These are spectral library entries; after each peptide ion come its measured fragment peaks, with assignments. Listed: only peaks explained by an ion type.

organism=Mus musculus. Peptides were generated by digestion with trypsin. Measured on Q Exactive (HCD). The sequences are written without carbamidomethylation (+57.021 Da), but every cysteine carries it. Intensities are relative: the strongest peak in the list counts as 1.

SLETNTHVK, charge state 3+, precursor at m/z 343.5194
72.081 : 0.18 [imm. V]
74.061 : 0.15 [y1^2+]
84.045 : 0.22 [imm. E-18]
84.081 : 0.22 [imm. K-17]
86.097 : 0.75 [imm. L/I]
87.056 : 0.14 [imm. N]
102.055 : 0.20 [imm. E]
110.072 : 0.20 [imm. H]
129.103 : 0.23 [y1-18]
130.087 : 0.17 [y1-17]
147.113 : 0.43 [y1]
173.129 : 1.00 [a2]
201.124 : 0.12 [b2]
237.135 : 0.05 [internal-HV]
246.181 : 0.10 [y2]
350.194 : 0.05 [y6^2+]
383.240 : 0.06 [y3]
405.709 : 0.18 [y7-18^2+]
484.293 : 0.05 [y4]
598.332 : 0.08 [y5]
699.376 : 0.05 [y6]
How sure: secure

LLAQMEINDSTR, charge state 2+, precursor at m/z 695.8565
101.071 : 0.52 [imm. Q]
102.055 : 0.45 [imm. E]
175.119 : 0.57 [y1]
199.181 : 1.00 [a2]
227.175 : 0.84 [b2]
363.200 : 0.30 [y3]
705.349 : 0.54 [y6]
834.393 : 0.44 [y7]
965.432 : 0.87 [y8]
1164.530 : 0.43 [y10]
How sure: secure

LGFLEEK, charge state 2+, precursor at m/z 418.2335
84.045 : 0.03 [imm. E-18]
84.081 : 0.07 [imm. K-17]
86.097 : 1.00 [imm. L/I]
102.055 : 0.02 [imm. E]
120.081 : 0.26 [imm. F]
129.103 : 0.06 [y1-18]
130.087 : 0.03 [y1-17]
143.118 : 0.14 [a2]
147.113 : 0.04 [y1]
171.113 : 0.09 [b2]
258.144 : 0.03 [y2-18]
276.156 : 0.05 [y2]
318.183 : 0.03 [b3]
333.178 : 0.02 [y5^2+]
387.187 : 0.04 [y3-18]
405.200 : 0.03 [y3]
518.282 : 0.05 [y4]
665.357 : 0.05 [y5]
722.373 : 0.14 [y6]
How sure: secure